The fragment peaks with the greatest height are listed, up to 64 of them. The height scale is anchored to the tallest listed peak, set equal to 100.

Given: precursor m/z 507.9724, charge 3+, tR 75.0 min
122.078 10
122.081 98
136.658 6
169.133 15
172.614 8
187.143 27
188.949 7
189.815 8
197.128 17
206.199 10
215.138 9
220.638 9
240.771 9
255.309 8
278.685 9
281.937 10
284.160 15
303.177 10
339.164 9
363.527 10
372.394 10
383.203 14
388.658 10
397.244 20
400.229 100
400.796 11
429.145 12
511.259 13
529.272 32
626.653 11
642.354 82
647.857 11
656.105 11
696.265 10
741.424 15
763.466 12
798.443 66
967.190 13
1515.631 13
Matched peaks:
- 400.229: y4
- 642.354: y6
- 798.443: y8
- 529.272: y5
- 187.143: a2
- 397.244: b4-H2O
- 197.128: b2-H2O
- 284.160: b3-H2O
- 741.424: y7
- 383.203: y4-NH3
- 511.259: y5-H2O
- 763.466: b8-H2O
- 303.177: y3
- 215.138: b2
Best candidate: TLSIPVIGVIEPGAR
Match confidence: almost certain
Next best: none in contention
Error: +1.8 ppm
Explained intensity: 56%
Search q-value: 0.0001
Organism: Staphylococcus aureus
Observed mass: 1520.895 Da
Stretches of unproven order: T1-L2, S3-I7, G13-R15

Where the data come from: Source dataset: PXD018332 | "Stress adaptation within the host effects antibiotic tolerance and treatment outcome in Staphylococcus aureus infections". The sample originates from Staphylococcus aureus. Conditions of this sample: extract: insoluble protein fraction, trypsin digest. Protease used: trypsin. Spectrometer: Q Exactive.